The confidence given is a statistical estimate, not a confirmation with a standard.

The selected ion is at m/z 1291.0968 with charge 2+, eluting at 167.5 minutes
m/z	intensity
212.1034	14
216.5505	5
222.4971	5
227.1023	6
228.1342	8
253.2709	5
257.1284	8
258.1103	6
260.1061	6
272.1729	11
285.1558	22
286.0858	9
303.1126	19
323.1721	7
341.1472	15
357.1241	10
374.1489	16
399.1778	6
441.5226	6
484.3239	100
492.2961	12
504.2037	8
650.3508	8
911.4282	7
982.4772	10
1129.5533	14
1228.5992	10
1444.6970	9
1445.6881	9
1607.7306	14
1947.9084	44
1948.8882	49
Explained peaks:
492.2961,y4
650.3508,y6
911.4282,y8
982.4772,y9
1129.5533,y10
1228.5992,y11
1444.6970,y13
1607.7306,y14
1947.9084,y17
228.1342,b2
285.1558,b3
260.1061,int GMA
303.1126,int NGM
341.1472,int PNE
374.1489,int NGMA
1445.6881,y13+i
Peptide matches:
  INGMAFPNEYSEVFATC(cam)GTGFIR: 99%
Mods: carbamidomethylation on C17 | Precursor error: +0.5 ppm | Matched intensity: 47% | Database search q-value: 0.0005 | Neutral mass: 2580.179 Da

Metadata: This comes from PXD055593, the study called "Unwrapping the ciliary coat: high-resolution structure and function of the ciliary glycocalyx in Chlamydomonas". organism=Chlamydomonas reinhardtii. Digestion: trypsin. Peptides were fragmented with HCD and the spectra were recorded on Q Exactive HF.